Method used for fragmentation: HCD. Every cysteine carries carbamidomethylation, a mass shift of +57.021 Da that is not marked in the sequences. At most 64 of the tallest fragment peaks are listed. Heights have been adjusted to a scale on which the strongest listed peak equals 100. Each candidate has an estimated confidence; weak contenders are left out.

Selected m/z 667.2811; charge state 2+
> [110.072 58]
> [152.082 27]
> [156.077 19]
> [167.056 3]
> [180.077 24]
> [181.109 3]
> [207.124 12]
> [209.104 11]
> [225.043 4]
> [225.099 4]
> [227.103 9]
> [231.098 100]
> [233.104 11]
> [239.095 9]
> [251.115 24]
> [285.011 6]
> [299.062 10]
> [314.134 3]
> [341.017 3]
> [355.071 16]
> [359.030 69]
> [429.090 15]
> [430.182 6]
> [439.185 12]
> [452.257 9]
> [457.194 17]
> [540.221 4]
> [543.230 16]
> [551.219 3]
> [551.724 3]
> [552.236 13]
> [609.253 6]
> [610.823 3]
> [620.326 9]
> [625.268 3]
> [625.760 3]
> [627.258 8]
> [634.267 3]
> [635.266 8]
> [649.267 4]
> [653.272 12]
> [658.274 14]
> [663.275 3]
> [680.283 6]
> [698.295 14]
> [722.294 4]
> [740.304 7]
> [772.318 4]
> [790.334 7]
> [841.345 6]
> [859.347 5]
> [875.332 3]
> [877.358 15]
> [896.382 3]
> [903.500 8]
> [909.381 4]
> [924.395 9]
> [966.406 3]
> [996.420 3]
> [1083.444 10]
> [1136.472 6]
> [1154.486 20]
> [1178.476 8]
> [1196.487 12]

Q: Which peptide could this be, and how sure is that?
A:
* [+42.0106]-HASSPMHSPEPD, almost certain

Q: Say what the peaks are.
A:
231.098,y2
457.194,y4
909.381,y8
996.420,y9
1083.444,y10
1154.486,y11
180.077,b1
251.115,b2
653.272,b6
790.334,b7
877.358,b8
439.185,b8++
552.236,b10++
663.275,y6-H2O
1136.472,y11-H2O
233.104,b2-H2O
635.266,b6-H2O
772.318,b7-H2O
859.347,b8-H2O
430.182,b8-H2O++
543.230,b10-H2O++
152.082,a1
658.274,precursor-H2O++
225.099,internal-HS
227.103,internal-PE
314.134,internal-SPE
110.072,H immonium

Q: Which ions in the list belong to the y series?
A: y2, y4, y8, y9, y10 and y11.

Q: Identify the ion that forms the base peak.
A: That's y2 at m/z 231.098, in other words the last 2 residues (PD), charge 1+.

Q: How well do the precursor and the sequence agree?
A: That is an error of +5.4 ppm, since the calculated m/z is 667.2775.